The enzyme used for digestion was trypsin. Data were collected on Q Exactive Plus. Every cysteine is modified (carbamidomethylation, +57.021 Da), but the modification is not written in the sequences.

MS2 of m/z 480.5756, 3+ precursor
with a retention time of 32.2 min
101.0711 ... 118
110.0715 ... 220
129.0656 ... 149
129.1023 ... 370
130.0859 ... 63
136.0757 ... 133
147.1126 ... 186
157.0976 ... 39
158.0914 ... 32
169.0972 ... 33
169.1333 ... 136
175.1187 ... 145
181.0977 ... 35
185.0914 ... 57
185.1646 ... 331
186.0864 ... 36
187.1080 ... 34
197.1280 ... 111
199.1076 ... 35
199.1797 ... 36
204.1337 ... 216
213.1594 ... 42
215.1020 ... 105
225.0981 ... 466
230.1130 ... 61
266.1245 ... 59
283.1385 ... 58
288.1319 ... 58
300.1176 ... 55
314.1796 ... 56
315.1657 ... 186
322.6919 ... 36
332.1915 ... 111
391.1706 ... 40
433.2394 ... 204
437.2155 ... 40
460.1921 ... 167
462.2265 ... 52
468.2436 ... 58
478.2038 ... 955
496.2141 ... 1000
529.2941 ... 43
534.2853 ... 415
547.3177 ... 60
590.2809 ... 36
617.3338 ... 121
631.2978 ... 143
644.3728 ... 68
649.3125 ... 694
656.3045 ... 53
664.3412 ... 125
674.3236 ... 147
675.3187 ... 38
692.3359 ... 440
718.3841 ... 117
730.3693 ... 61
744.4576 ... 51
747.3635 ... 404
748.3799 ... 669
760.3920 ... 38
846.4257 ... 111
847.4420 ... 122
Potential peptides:
1) HSPSSPVVDTTQGK (99%)
Modifications: none
Formula: C60H98N18O23
Error: -0.2 ppm
Explained intensity: 75%
Cleavages seen: 10 of 13
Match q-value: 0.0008
Neutral mass: 1438.705 Da
Order not shown by the fragments: H1-S2, P3-S5
Explained peaks: 101.0711 is Imm-Q; 110.0715 is Imm-H; 129.1023 is y1-H2O; 130.0859 is y1-NH3; 147.1126 is y1; 157.0976 is int SP-CO; 158.0914 is int QG-CO; 169.1333 is int PV-CO; 185.0914 is int SP; 186.0864 is int QG; 187.1080 is y2-NH3; 197.1280 is int PV; 204.1337 is y2; 215.1020 is int VD; 225.0981 is b2; 230.1130 is int TQ; 288.1319 is b6-H2O(2+); 314.1796 is y3-H2O; 315.1657 is y3-NH3; 332.1915 is y3; 391.1706 is b4-H2O; 433.2394 is y4; 468.2436 is int PSSPV; 478.2038 is b5-H2O; 496.2141 is b5; 534.2853 is y5; 631.2978 is y6-H2O; 649.3125 is y6; 664.3412 is a7; 674.3236 is b7-H2O; 692.3359 is b7; 730.3693 is y7-H2O; 748.3799 is y7; 847.4420 is y8